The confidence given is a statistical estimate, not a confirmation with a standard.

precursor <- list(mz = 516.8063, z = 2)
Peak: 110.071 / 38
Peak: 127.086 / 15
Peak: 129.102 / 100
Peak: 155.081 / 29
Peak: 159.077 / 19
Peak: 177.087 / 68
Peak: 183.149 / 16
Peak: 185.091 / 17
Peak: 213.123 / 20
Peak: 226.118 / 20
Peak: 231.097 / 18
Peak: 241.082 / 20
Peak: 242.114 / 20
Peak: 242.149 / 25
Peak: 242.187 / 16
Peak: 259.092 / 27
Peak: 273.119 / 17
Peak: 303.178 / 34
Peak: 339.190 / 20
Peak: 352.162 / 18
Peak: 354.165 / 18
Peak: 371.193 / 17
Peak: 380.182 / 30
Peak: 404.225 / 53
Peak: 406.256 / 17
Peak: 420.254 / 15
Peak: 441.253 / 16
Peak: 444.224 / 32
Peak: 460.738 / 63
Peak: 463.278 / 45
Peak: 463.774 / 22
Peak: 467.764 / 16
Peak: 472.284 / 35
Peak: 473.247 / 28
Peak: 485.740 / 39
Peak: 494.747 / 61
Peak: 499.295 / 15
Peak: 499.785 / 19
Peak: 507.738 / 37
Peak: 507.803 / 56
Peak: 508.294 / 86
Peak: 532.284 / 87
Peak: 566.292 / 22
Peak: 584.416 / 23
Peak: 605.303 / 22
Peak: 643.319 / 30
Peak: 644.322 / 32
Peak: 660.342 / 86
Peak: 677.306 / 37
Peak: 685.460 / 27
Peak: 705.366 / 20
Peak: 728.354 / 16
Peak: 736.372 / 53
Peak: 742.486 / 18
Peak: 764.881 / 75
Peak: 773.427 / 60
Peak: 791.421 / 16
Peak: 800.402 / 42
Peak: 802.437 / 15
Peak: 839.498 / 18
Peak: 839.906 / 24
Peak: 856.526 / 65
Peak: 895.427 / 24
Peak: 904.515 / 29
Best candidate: KLKTITGNSA
Estimated confidence: 0.99
Other possibilities: none
Modifications: none
Chemical formula: C44H81N13O15
Theoretical neutral mass: 1031.5975 Da
Intensity explained: 27%
Bond coverage: 7 of 9
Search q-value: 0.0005
Species: Homo sapiens
Measured neutral mass: 1031.598 Da
Residues the ladder does not order: K3-I5
Ions assigned: 177.087: y2+; 791.421: y8+; 904.515: y9+; 242.187: b2+; 584.416: b5+; 685.460: b6+; 742.486: b7+; 856.526: b8+; 472.284: b9++; 159.077: y2-H2O+; 273.119: y3-H2O+; 839.498: b8-NH3+; 420.254: b8-NH3++; 463.278: b9-H2O++; 463.774: b9-NH3++; 507.803: precursor-H2O++; 508.294: precursor-NH3++

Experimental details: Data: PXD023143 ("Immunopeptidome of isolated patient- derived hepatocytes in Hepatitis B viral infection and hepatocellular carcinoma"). Species: Homo sapiens. Conditions of this sample: extract: HLA-I bound peptides (immunoprecipitation). Digestion: none; peptides measured without protease treatment. Instrument: Orbitrap Fusion Lumos; fragmentation: HCD.